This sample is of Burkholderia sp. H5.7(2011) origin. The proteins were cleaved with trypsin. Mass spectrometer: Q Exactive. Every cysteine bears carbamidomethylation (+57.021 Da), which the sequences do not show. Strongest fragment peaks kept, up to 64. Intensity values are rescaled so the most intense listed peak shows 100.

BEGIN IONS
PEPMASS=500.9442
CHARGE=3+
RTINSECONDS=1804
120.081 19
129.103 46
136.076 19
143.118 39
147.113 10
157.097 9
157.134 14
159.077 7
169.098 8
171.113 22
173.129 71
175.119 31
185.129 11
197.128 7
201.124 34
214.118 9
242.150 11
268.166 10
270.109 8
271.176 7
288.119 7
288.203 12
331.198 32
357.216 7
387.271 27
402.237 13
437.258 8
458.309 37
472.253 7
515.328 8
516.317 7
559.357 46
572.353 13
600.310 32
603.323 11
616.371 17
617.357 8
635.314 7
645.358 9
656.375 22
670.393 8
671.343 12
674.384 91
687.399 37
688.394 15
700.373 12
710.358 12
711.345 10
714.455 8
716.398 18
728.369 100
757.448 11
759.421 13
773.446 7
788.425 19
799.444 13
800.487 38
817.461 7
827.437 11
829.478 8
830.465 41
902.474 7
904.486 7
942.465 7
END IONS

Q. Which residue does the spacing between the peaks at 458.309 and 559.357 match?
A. Peak-to-peak difference 101.048; matches threonine (T), residue mass 101.048.

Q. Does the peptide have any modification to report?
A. No, none.

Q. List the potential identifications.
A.
* QRLSDAGVDTAVIR | 0.99

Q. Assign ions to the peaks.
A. GV-CO internal at 129.10 | AV-CO internal at 143.12 | GV internal at 157.10 | AV internal at 171.11 | LS-CO internal at 173.13 | y(1) at 175.12 | LS internal at 201.12 | DTA-H2O internal at 270.11 | y(2)-NH3 at 271.18 | DTA internal at 288.12 | y(2) at 288.20 | y(3) at 387.27 | y(4) at 458.31 | RLSD internal at 472.25 | y(5) at 559.36 | b(5) at 600.31 | y(6)-H2O at 656.38 | b(6) at 671.34 | y(6) at 674.38 | a(7) at 700.37 | b(7)-H2O at 710.36 | b(7)-NH3 at 711.35 | b(7) at 728.37 | y(7) at 773.45 | a(8) at 799.44 | b(8) at 827.44 | b(9) at 942.47
Likely also present: ATLAELGQAK [z=2] - y(1) at 147.11 | b(4) at 357.22 | y(5) at 516.32 | y(6) at 645.36 | y(7) at 716.40 | y(8) at 829.48